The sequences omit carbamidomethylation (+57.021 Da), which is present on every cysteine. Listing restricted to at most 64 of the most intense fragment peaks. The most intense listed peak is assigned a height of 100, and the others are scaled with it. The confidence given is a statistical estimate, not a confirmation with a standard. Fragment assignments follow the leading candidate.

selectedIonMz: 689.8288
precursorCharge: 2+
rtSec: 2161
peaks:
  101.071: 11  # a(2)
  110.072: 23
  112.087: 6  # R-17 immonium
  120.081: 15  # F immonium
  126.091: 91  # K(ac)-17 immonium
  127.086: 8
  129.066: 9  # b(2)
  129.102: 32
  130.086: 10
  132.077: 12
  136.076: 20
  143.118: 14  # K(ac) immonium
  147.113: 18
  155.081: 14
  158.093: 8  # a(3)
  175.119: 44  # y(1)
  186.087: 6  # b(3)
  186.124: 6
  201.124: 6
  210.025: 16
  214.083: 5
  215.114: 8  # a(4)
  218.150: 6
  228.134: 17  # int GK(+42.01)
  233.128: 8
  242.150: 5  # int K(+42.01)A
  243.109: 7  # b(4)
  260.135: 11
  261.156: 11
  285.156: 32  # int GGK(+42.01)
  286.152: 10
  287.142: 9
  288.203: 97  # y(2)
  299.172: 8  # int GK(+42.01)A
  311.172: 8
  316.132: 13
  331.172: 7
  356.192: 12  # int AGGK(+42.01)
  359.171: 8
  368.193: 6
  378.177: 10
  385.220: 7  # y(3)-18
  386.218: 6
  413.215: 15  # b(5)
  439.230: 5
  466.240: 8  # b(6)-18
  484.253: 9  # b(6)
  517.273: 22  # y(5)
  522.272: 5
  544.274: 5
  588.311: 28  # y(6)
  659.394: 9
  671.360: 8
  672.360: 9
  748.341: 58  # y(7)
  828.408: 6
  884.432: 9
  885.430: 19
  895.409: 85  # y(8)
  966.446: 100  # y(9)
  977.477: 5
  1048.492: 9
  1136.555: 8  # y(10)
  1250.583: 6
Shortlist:
1. GAGGK(+42.01)AFCAGGDIR | 80%
2. (+42.01)-GAGGKAFCAGGDIR | 15%
Protein: 3-hydroxyisobutyryl-CoA hydrolase, mitochondrial (HIBCH, Q6NVY1)
Location: 88-101
Protein's organism: Homo sapiens
Measured neutral mass: 1377.643 Da

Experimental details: The sample is from Homo sapiens. Conditions of this sample: material: liver tissue; method: LC-MS/MS, Q Exactive HF. Digestion: trypsin. Method used for fragmentation: HCD.